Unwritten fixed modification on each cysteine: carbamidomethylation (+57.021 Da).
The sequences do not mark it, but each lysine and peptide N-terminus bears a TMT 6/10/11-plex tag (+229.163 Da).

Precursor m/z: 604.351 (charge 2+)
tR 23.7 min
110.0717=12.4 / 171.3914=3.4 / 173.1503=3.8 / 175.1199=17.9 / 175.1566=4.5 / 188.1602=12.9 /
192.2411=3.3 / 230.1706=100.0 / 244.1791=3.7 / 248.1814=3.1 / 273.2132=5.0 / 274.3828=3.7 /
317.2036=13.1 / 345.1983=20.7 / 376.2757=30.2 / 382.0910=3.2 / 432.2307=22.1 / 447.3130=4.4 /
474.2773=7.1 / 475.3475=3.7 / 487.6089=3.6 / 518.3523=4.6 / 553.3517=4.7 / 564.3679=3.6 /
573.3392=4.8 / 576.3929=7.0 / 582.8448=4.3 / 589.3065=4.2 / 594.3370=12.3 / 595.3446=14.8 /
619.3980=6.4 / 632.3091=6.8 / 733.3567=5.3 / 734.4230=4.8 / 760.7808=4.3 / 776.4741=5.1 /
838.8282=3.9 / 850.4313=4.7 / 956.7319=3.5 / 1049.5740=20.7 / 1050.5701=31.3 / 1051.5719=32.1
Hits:
- SDAETVK, 95%
Modified residues: only the fixed ones
Elemental formula: C46[13C]8H92N10[15N]2O18
Calculated mass: 1206.6862 Da
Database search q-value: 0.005
Taxon: Oreochromis niloticus
Measured neutral mass: 1206.687 Da
Peak assignments:
| m/z | ion |
|---|---|
| 230.17 | whole tag |
| 317.20 | b1 |
| 376.28 | y1 |
| 432.23 | b2 |
| 475.35 | y2 |
| 576.39 | y3 |
| 595.34 | parent-H2O^2 |
| 632.31 | b4 |
| 733.36 | b5 |
| 776.47 | y5 |

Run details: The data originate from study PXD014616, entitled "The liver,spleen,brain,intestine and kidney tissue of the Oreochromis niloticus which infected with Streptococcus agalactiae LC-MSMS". The specimen is from Oreochromis niloticus niloticus. Nile tilapia were infected with a virulent Streptococcus agalactiae strain (HN016) or its attenuated passage-derived strain (YM001), alongside uninfected controls, to study how the pathogen causes acute meningitis. Host tissues were analysed by TMT-labelled quantitative proteomics with high-pH peptide fractionation. Tissue lysis in urea/SDS, reduction, alkylation, trypsin digestion, TMT labelling, pooling, high-pH reversed-phase fractionation, then nanoLC C18 with Q Exactive MS/MS (m/z 350-1300). Experimental condition: fraction: 5. enzyme=trypsin. Recorded with HCD fragmentation (instrument: Q Exactive).